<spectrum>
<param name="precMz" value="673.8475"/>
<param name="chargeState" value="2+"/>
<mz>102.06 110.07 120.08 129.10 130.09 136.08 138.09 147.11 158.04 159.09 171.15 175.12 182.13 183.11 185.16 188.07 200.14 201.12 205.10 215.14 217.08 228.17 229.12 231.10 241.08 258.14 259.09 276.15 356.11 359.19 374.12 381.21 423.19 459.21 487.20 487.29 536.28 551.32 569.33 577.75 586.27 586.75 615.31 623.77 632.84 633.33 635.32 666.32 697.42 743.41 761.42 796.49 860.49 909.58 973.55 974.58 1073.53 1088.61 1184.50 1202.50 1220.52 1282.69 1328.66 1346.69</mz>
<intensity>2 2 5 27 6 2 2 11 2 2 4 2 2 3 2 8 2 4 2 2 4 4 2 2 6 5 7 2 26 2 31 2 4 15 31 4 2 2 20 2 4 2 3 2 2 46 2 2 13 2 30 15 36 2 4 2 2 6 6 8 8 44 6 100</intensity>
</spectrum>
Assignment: [Formyl]-ETDIVKPLM[Oxidation]EK [0.90]
PTMs: formylation on the N-terminus and oxidation on M9 | Chemical formula: C58H99N13O21S | Theoretical neutral mass: 1345.6799 Da | Precursor neutral mass: 1345.680 Da | Order taken from the database: none
What each peak is:
| m/z | ion |
|---|---|
| 102.06 | E immonium |
| 129.10 | y(1)-H2O |
| 130.09 | y(1)-NH3 |
| 147.11 | y(1) |
| 158.04 | b(1) |
| 201.12 | internal DI-CO |
| 217.08 | internal TD |
| 228.17 | internal VK |
| 229.12 | internal DI |
| 231.10 | a(2) |
| 241.08 | b(2)-H2O |
| 258.14 | y(2)-H2O |
| 259.09 | b(2) |
| 276.15 | y(2) |
| 356.11 | b(3)-H2O |
| 359.19 | y(3)-CH4SO |
| 374.12 | b(3) |
| 381.21 | y(6)²⁺ |
| 423.19 | y(3) |
| 459.21 | a(4) |
| 487.20 | b(4) |
| 487.29 | y(8)²⁺ |
| 536.28 | y(4) |
| 569.33 | y(5)-CH4SO |
| 586.27 | b(5) |
| 615.31 | y(5)-H2O |
| 633.33 | y(5) |
| 697.42 | y(6)-CH4SO |
| 743.41 | y(6)-H2O |
| 761.42 | y(6) |
| 796.49 | y(7)-CH4SO |
| 860.49 | y(7) |
| 909.58 | y(8)-CH4SO |
| 1088.61 | y(9) |
| 1346.69 | parent |

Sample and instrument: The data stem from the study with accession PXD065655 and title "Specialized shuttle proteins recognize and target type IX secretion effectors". Source species: Flavobacterium johnsoniae. The digestion used trypsin. MS used: Q Exactive Plus. Note that fragments of known charge are reported as if singly charged.